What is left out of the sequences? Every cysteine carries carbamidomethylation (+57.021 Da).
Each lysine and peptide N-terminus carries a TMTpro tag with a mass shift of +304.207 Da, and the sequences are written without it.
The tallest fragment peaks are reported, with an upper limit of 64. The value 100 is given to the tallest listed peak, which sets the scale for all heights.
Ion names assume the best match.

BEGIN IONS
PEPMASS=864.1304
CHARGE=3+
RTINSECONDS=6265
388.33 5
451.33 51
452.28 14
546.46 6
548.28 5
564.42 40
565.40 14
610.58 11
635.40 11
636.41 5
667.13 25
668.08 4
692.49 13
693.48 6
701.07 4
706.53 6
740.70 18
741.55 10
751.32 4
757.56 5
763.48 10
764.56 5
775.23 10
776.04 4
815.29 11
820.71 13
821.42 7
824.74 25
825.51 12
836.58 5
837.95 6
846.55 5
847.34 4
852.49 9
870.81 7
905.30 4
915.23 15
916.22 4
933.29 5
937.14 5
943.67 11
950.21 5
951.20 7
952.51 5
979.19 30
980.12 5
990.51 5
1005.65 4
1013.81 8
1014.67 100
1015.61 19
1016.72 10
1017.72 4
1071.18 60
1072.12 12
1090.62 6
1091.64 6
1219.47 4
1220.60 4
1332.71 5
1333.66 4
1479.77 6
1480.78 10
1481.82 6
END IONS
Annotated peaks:
mz,ion
451.33,y(1)
452.28,y(1) M+1
546.46,y(2)-18
564.42,y(2)
565.40,y(2) M+1
610.58,b(8)^2+
635.40,y(3)
636.41,y(3) M+1
667.13,b(9)^2+
692.49,y(4)
693.48,y(4) M+1
740.70,b(10)^2+
763.48,b(4)
764.56,b(4) M+1
820.71,b(11)^2+
852.49,y(5)
950.21,b(13)^2+
979.19,y(14)^2+
1090.62,b(7)
1332.71,b(9)
1333.66,b(9) M+1
1479.77,b(10)
Peptide matches:
  VTEEDIVELFCVCGALK (0.99)
Mods: only the fixed ones
Calculated mass: 2589.3679 Da
Precursor mass error: +0.6 ppm
Explained intensity: 40%
Cleavages seen: 12 of 16
Protein: Polymerase delta-interacting protein 3 (POLDIP3, Q9BY77)
Position in protein: 291-307
Residues the ladder does not order: V1-E3, D5-V7

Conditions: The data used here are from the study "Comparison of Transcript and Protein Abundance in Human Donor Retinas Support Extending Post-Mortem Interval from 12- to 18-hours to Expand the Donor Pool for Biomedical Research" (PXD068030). The sample comes from Homo sapiens. Retina punches were lysed in SDS/TEAB by bead beating and sonication, then S-Trap trypsin digested and TMTpro 16-plex labelled. The mixture was split into 20 online high-pH fractions, then run on low-pH 140-min RP LC on an Orbitrap Eclipse with SPS-MS3. Sample conditions: material: retina (macular punch inferior to fovea); mixed in multiplex: post-mortem interval 12 h and 18 h, 7 donors; fraction: high pH fraction 30% acetonitrile. The peptides result from digestion with trypsin. Measured on Orbitrap Eclipse (CID). Fragments were measured at unit resolution, so match them within 0.5 m/z.